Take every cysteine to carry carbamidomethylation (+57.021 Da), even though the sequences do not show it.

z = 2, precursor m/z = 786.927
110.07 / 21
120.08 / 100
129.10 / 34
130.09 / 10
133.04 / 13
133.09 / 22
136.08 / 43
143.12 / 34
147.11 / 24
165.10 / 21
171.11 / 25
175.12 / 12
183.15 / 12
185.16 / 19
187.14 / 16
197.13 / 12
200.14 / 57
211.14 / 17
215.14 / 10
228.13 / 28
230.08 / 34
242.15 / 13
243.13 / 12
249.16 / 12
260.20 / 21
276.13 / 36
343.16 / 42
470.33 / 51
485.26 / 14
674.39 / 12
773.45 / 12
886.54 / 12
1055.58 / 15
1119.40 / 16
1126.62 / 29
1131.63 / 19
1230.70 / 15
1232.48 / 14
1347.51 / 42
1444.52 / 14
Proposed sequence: NDIVNMLVGNKIDK - firm
Explained intensity: 22%
Residues whose order the peaks leave open: N1-D2, N5-M6, G9-D13
Ions assigned: 129.10 = y1-H2O; 130.09 = y1-NH3; 147.11 = y1; 230.08 = b2; 343.16 = b3; 674.39 = y6; 773.45 = y7; 886.54 = y8; 1131.63 = y10; 1230.70 = y11

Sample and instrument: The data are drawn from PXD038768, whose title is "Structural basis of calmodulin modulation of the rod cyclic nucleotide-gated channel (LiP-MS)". The material is from Bos taurus. Recorded for this sample: material: rod outer segment membranes. Digested with trypsin. Tandem mass spectra were obtained on Orbitrap Exploris 480 by means of HCD fragmentation.